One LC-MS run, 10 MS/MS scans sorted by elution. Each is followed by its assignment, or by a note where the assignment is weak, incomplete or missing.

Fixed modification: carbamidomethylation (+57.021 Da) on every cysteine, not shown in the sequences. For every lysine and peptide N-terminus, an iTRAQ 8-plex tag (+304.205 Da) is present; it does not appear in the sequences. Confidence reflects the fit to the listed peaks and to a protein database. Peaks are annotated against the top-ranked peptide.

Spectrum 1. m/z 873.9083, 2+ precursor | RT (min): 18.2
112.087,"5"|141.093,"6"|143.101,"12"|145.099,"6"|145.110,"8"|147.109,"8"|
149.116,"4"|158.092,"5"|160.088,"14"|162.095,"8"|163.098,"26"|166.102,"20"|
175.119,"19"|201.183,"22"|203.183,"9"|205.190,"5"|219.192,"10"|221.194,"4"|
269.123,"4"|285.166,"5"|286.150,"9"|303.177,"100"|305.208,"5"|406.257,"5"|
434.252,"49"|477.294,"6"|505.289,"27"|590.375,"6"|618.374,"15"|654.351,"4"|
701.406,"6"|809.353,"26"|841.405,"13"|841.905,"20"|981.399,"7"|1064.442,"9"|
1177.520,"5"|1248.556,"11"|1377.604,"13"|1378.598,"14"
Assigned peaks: 175.12 [y1] | 303.18 [y2] | 809.35 [y6] | 981.40 [y8] | 434.25 [b1] | 505.29 [b2] | 618.37 [b3] | 158.09 [y1-NH3] | 285.17 [y2-H2O] | 286.15 [y2-NH3] | 1064.44 [y9-CH4SO] | 1177.52 [y10-CH4SO] | 1248.56 [y11-CH4SO] | 406.26 [a1] | 477.29 [a2] | 590.38 [a3] | 841.41 [parent-CH4SO(2+)] | 112.09 [imm R-NH3] | 841.91 [parent-CH4SO(2+)+i]
Putative IDs:
  EALM(ox)GDYNNDQR at M+1 (99%)

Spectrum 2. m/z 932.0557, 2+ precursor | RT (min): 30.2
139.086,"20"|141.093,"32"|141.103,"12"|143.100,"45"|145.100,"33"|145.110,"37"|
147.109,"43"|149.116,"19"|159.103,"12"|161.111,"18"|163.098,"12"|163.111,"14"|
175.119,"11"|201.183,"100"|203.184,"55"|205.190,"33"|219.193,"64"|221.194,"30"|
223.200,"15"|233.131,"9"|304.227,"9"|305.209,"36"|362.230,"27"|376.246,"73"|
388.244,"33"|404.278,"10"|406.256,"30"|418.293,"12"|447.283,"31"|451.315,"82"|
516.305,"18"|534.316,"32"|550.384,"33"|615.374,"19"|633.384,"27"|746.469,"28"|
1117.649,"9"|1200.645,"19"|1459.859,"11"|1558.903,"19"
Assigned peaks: 451.32 [y1] | 550.38 [y2] | 1117.65 [y9] | 376.25 [b1] | 447.28 [b2] | 534.32 [b3] | 633.38 [b4] | 746.47 [b5] | 1200.65 [b11] | 516.31 [b3-H2O] | 615.37 [b4-H2O] | 305.21 [cleaved tag]
Putative IDs:
  AASVISAN(-nh3)AAGIVK (70%)

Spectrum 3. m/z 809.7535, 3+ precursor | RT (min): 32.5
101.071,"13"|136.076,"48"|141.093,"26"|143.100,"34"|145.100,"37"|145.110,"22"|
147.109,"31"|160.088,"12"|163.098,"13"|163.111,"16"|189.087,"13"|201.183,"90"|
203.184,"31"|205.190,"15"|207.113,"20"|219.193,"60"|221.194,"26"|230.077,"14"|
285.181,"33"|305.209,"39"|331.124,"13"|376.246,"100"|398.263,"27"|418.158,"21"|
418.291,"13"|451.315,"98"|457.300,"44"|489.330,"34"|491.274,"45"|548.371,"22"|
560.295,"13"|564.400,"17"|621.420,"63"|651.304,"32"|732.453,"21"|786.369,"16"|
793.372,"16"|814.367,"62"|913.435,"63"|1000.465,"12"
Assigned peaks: 451.32 [y1] | 564.40 [y2] | 621.42 [y3] | 376.25 [b1] | 491.27 [b2] | 651.30 [b3] | 814.37 [b4] | 913.44 [b5] | 1000.47 [b6] | 732.45 [y4-NH3] | 786.37 [a4] | 189.09 [ST internal] | 230.08 [ND internal] | 331.12 [TND internal] | 418.16 [STND internal] | 101.07 [imm Q] | 136.08 [imm Y] | 305.21 [cleaved tag]
Putative IDs:
  ADCYVSTNDLSFQGLK at M+1 (95%)

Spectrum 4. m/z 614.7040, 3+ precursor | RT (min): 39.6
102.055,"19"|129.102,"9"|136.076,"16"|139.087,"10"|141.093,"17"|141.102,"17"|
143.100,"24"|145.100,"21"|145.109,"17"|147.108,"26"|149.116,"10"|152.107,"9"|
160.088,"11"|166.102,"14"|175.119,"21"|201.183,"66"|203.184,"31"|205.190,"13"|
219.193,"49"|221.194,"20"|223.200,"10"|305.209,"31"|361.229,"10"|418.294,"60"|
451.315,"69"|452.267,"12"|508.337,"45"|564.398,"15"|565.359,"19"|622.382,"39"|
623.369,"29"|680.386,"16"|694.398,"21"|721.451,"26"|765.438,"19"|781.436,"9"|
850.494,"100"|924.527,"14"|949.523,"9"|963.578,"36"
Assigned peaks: 451.32 [y1] | 508.34 [y2] | 623.37 [y3] | 694.40 [y4] | 765.44 [y5] | 418.29 [b1] | 565.36 [b2] | 622.38 [b3] | 721.45 [b4] | 850.49 [b5] | 963.58 [b6] | 102.06 [imm E] | 305.21 [cleaved tag]
Putative IDs:
  IFGVEIIAADGK at M+1 (99%)

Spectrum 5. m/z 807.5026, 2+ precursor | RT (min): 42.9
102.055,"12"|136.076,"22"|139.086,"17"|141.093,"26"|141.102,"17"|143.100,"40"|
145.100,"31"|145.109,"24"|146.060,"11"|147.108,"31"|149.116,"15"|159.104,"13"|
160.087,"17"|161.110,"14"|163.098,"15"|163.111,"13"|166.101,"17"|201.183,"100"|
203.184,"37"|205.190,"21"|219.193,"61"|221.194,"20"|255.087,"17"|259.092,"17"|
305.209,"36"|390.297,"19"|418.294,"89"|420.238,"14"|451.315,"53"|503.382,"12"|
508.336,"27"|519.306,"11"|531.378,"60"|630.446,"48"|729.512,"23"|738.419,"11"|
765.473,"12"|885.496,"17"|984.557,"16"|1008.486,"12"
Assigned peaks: 451.32 [y1] | 508.34 [y2] | 738.42 [y4] | 885.50 [y5] | 984.56 [y6] | 418.29 [b1] | 531.38 [b2] | 630.45 [b3] | 729.51 [b4] | 390.30 [a1] | 503.38 [a2] | 102.06 [imm E] | 305.21 [cleaved tag]
Putative IDs:
  LLVVFTEGK (99%)

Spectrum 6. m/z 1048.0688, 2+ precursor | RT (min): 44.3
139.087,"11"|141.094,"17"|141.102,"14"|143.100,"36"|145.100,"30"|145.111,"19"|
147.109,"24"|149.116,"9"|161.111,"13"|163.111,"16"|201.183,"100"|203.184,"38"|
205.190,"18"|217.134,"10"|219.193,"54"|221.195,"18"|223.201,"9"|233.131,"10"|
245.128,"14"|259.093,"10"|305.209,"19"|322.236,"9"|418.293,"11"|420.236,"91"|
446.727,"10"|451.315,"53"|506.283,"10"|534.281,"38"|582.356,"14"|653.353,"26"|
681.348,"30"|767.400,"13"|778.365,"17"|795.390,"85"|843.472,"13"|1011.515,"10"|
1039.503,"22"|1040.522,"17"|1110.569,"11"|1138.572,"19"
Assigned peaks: 451.32 [y1] | 582.36 [y2] | 843.47 [y4] | 420.24 [b1] | 534.28 [b2] | 681.35 [b3] | 795.39 [b4] | 1039.50 [b6] | 1138.57 [b7] | 778.37 [b4-NH3] | 506.28 [a2] | 653.35 [a3] | 767.40 [a4] | 1011.52 [a6] | 217.13 [PF-CO internal] | 245.13 [PF internal] | 305.21 [cleaved tag]
Putative IDs:
  DNFNPFVINFMK at M+1 (99%)

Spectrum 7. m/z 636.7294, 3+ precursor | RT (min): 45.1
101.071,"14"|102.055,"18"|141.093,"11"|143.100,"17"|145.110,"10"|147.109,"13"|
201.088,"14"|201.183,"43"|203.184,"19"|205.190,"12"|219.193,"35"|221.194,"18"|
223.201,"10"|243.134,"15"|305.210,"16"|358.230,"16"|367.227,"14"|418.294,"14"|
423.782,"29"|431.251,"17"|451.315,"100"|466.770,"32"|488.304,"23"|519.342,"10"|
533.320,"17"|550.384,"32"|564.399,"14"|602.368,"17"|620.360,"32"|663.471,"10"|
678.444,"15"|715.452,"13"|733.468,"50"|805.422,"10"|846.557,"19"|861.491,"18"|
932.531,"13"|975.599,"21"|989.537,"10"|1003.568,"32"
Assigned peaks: 451.32 [y1] | 564.40 [y2] | 678.44 [y3] | 418.29 [b1] | 533.32 [b2] | 620.36 [b3] | 861.49 [b5] | 932.53 [b6] | 1003.57 [b7] | 101.07 [imm Q] | 305.21 [cleaved tag]
Putative IDs:
  LDSIQAAILNIK at M+1 (99%)

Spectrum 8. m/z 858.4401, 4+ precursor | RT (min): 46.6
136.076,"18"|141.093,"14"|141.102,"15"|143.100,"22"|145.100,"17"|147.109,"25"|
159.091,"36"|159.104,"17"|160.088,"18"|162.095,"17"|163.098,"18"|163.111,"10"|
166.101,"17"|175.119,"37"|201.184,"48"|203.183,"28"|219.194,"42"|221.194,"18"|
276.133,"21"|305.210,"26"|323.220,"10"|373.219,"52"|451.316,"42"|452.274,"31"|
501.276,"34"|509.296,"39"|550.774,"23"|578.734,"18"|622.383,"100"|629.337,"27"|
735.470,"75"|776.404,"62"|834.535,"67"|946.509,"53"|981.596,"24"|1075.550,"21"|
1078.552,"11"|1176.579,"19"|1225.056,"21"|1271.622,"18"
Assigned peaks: 175.12 [y1] | 373.22 [y3] | 501.28 [y4] | 629.34 [y5] | 776.40 [y6] | 946.51 [y8] | 1075.55 [y9] | 1176.58 [y10] | 1225.06 [y22(2+)] | 452.27 [b1] | 509.30 [b2] | 622.38 [b3] | 735.47 [b4] | 834.54 [b5] | 981.60 [b6] | 276.13 [FQ internal] | 305.21 [cleaved tag]
Putative IDs:
  FGIIVFPGSN(deam)CDRDVATVTEGIFQQPTR at M+1 (90%)

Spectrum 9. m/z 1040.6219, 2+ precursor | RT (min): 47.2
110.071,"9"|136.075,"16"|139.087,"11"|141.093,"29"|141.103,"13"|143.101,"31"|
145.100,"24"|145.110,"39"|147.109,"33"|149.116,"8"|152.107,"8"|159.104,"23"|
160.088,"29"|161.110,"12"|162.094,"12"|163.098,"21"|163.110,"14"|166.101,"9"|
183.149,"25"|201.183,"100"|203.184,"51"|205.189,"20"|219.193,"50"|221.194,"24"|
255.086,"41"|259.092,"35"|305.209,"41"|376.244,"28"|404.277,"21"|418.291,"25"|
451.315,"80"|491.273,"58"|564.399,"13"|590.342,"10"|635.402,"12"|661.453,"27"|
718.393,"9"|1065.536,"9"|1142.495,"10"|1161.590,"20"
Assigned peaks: 451.32 [y1] | 564.40 [y2] | 376.24 [b1] | 491.27 [b2] | 590.34 [b3] | 718.39 [b4] | 1161.59 [b9] | 305.21 [cleaved tag]
Putative IDs:
  ADVQGSVEAILGALK at M+1 (99%)

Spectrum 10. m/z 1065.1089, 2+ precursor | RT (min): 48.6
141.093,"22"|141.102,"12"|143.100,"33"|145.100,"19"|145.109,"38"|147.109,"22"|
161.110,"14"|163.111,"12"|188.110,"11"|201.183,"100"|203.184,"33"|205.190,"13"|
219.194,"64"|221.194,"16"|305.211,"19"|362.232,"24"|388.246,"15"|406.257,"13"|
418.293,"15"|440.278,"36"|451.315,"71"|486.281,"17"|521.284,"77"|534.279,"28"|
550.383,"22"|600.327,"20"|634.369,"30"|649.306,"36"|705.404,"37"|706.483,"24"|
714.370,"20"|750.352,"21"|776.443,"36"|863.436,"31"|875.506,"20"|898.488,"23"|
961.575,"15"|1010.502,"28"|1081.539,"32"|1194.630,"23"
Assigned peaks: 451.32 [y1] | 550.38 [y2] | 362.23 [b1] | 534.28 [b3] | 649.31 [b4] | 750.35 [b5] | 863.44 [b6] | 1010.50 [b7] | 1081.54 [b8] | 1194.63 [b9] | 305.21 [cleaved tag]
Putative IDs:
  GGDDTLFALIDGVVK at M+1 (99%)

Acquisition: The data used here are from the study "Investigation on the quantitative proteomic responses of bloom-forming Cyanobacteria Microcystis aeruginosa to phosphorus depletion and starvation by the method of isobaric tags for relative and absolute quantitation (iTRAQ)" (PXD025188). The origin of the sample is Microcystis aeruginosa. Sample details: strain: FACHB-905; material: cells; medium: BG-11 with varied phosphorus; time: 7 days; mixed conditions: phosphorus 5.4 mg/L (2 replicates), 0.054 mg/L (3 replicates), 0 mg/L (3 replicates); fraction: SCX fraction 5. The digest was prepared with trypsin. The mass spectrometer used was Q Exactive HF, with HCD as the fragmentation method.